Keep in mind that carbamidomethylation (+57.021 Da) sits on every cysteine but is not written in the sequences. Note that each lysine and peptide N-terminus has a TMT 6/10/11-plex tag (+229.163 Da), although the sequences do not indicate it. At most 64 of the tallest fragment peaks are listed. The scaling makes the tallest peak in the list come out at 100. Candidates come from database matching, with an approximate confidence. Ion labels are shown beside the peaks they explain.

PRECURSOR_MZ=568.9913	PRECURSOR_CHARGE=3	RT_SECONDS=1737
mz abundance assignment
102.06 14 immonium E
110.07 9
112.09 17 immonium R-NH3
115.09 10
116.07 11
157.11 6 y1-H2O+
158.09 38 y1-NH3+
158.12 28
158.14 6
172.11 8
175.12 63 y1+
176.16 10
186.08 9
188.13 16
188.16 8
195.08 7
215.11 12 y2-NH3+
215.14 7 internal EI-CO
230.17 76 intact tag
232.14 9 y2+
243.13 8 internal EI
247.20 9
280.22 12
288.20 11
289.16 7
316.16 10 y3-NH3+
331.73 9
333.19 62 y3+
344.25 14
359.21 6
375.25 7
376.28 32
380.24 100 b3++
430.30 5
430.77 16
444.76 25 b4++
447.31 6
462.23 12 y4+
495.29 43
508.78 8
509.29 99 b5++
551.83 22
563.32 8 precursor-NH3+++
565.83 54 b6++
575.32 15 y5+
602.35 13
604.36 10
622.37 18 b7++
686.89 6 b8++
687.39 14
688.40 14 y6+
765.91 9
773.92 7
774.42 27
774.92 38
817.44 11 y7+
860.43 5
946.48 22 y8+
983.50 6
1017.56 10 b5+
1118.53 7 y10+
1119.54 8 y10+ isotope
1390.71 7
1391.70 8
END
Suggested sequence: KGDEEIIETGR
Confidence: very high
Could also be: none
Modifications: only the fixed ones
Chemical formula: C67[13C]8H127N17[15N]2O25
Matched intensity: 61%
Source protein: Titin (Ttn, A2ASS6)
Position in protein: 14286-14296
Taxon: Mus musculus
Observed mass: 1703.952 Da
Residues whose order the peaks leave open: G2-D3

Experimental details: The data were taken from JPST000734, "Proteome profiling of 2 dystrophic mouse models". Biological source: Mus musculus. The sample: strain: C57BL/6 background; material: tibialis anterior muscle; health: mixed: healthy and Duchenne muscular dystrophy models; time: 16 weeks of age; multiplexed genotypes: wild type, mdx, mdx52 (3 mice each); fraction: IEF fraction 43. The proteins underwent trypsin digestion. The fragmentation method was HCD, and the measurements were made on Q Exactive.